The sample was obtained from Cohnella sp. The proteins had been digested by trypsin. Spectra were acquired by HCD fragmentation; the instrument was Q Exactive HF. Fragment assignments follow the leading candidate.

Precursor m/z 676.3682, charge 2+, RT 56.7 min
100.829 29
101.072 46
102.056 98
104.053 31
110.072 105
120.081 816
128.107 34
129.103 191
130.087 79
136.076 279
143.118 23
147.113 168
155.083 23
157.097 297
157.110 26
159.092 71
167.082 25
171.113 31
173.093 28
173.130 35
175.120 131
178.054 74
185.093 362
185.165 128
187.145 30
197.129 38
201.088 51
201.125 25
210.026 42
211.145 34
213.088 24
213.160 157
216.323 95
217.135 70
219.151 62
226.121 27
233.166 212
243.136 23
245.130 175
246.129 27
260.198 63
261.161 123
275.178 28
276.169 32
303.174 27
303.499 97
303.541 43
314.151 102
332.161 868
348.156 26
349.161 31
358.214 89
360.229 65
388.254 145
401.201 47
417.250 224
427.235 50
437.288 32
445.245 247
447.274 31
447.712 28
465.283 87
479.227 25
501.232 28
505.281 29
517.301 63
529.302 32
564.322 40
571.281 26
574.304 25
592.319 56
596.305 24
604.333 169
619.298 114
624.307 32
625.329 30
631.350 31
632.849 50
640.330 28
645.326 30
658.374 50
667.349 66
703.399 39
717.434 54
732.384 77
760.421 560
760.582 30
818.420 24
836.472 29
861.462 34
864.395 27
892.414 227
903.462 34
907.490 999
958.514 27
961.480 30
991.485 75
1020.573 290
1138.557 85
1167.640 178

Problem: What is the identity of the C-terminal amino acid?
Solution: Lysine, written K.

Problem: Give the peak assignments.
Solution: {"y1": 147.113, "y2": 260.198, "y4": 388.254, "y5": 517.301, "y6": 604.333, "y7": 703.399, "y8": 760.421, "y9": 907.490, "y10": 1020.573, "y11": 1167.640, "y12++": 632.849, "b2": 185.093, "b3": 332.161, "b4": 445.245, "b5": 592.319, "y1-H2O": 129.103, "y1-NH3": 130.087, "b2-H2O": 167.082, "b3-H2O": 314.151, "b4-H2O": 427.235, "b5-H2O": 574.304, "a2": 157.097, "a4": 417.250, "a5": 564.322, "int(PF-CO)": 217.135, "int(FI-CO)": 233.166, "int(PF)": 245.130, "int(FI)": 261.161, "int(PFI)": 358.214, "int(PFIF)": 505.281, "Imm-E": 102.056, "Imm-F": 120.081}

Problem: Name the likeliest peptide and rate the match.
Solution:
1. SPFIFGVSEGALK 0.99

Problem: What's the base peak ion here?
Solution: m/z 907.490 is identified as y9, representing the last 9 residues (FGVSEGALK), charge 1+.

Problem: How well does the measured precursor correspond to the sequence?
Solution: Error in ppm: +2.6 (calculated m/z 676.3665).

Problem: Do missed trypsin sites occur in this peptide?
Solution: Missed sites: 0.

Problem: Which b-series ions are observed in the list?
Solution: b2, b3, b4 and b5.